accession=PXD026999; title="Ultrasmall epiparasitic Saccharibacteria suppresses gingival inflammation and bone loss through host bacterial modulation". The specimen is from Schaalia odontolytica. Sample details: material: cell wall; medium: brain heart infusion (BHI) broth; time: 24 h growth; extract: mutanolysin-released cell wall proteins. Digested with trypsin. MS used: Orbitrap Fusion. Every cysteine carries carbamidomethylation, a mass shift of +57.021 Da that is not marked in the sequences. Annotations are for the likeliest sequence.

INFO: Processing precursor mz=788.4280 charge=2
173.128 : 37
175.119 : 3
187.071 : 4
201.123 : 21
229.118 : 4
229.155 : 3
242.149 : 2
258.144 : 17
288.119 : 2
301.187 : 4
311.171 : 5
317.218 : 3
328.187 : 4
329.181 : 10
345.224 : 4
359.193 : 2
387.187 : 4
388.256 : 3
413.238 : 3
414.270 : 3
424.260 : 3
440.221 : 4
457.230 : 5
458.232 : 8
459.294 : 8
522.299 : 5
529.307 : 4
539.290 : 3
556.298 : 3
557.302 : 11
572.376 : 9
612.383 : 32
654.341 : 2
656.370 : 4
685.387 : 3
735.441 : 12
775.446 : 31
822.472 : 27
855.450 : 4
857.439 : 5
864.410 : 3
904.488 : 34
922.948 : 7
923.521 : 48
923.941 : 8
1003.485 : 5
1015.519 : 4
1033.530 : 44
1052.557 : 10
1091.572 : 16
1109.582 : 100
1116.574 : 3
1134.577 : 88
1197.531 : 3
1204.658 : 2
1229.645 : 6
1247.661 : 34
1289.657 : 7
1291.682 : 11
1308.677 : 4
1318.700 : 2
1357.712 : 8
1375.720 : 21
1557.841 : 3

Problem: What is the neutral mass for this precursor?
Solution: The calculation (m/z − 1.00728) × 2 returns 1574.841 Da.

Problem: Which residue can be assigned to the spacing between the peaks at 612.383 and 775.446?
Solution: Taking the difference yields 163.063, in agreement with tyrosine (Y), residue mass 163.063.

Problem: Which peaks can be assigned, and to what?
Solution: a2 = 173.128; y1 = 175.119; b2 = 201.123; int. IGA = 242.149; b3 = 258.144; a4 = 301.187; b4-H2O = 311.171; b4 = 329.181; y3 = 345.224; y6 = 612.383; b7-H2O = 654.341; y7 = 775.446; y8 = 904.488; y9-H2O = 1015.519; y9 = 1033.530; y10-H2O = 1116.574; y10 = 1134.577; y11-H2O = 1229.645; y11 = 1247.661; y12 = 1318.700; y13-H2O = 1357.712; y13 = 1375.720

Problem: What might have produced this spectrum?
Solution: SIGALTEEYPAVAVR (90%)

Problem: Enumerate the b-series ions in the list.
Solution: b2, b3 and b4.

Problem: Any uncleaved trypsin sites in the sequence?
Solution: No missed sites.